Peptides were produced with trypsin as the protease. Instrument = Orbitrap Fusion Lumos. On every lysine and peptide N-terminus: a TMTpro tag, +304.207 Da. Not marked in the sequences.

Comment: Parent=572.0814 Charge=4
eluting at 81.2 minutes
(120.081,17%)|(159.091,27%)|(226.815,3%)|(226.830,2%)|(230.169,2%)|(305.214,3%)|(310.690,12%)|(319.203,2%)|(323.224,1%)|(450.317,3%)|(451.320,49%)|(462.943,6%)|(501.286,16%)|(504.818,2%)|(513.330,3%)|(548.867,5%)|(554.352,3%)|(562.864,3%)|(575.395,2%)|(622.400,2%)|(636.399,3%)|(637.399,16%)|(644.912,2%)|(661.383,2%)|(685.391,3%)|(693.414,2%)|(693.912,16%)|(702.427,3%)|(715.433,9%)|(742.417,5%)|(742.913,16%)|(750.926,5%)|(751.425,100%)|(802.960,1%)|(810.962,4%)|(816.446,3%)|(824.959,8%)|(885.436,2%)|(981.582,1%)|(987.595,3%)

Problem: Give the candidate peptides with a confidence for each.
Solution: RRPPITVFDDFWK
Chance of being right: 0.99

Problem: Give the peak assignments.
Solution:
751.425  b10++
451.320  y1
159.091  immonium W
120.081  immonium F
637.399  y2
501.286  b10+++
742.913  b10-NH3++
693.912  b9++
310.690  y2-NH3++
824.959  b11++
462.943  b9+++
742.417  b10-H2O++
636.399  b8++
554.352  b7-NH3++
562.864  b7++
305.214  intact tag
816.446  b11-NH3++
513.330  b6++
504.818  b6-NH3++
319.203  y2++

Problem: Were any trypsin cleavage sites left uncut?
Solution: The missed-cleavage count is 1, with no cut after R1.

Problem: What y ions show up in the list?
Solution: y1 and y2.

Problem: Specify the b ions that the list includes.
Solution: b6, b7, b8, b9, b10 and b11.